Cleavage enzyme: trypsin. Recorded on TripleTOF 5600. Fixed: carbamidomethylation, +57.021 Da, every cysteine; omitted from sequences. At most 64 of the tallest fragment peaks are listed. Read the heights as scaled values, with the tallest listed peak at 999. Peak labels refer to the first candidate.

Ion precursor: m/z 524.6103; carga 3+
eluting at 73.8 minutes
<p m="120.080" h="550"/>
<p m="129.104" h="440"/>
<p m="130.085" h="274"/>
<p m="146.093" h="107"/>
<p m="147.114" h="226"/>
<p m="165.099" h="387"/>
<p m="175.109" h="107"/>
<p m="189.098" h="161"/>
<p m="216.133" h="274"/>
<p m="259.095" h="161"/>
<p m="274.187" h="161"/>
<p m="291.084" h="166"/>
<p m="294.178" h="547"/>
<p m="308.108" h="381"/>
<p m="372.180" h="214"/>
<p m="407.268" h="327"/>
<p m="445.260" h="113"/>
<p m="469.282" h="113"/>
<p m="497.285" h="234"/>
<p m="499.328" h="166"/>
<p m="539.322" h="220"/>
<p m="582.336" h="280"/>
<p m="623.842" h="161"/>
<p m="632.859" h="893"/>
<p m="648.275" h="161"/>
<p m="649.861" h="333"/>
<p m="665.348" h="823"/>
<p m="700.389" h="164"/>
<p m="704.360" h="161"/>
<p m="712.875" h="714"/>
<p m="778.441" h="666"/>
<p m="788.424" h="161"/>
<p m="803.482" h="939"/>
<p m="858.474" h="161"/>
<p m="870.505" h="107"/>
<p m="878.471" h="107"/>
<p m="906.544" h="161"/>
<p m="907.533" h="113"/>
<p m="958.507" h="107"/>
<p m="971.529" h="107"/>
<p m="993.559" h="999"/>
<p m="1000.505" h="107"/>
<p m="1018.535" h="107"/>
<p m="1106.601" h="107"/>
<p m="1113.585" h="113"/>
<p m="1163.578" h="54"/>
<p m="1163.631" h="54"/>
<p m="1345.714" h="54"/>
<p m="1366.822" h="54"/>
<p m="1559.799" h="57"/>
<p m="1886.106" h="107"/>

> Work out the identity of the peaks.
147.114 y1, 294.178 y2, 407.268 y3, 665.348 y5, 778.441 y6, 906.544 y7, 993.559 y8, 497.285 y8++, 582.336 y10++, 632.859 y11++, 712.875 y12++, 308.108 b2, 129.104 y1-H2O, 130.085 y1-NH3, 445.260 y7-NH3++, 648.275 b6-H2O, 704.360 b12-H2O++, 216.133 internal SK, 259.095 internal EE, 120.080 F immonium

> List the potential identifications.
FCTGLSKIEELFK
Estimated confidence: almost certain, 99%
Lower-ranked matches: none in contention

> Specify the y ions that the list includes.
y1, y2, y3, y5, y6, y7, y8, y10, y11 and y12.

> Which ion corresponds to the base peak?
It is y8 at m/z 993.559: the last 8 residues (SKIEELFK), charge 1+.

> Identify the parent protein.
creatine kinase (A0A8C2ABE2), residues 275 to 287; the same sequence is also encoded elsewhere (other genes: 7).

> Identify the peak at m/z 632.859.
The peak at m/z 632.859 belongs to y11++, i.e. the last 11 residues (TGLSKIEELFK), charge 2+.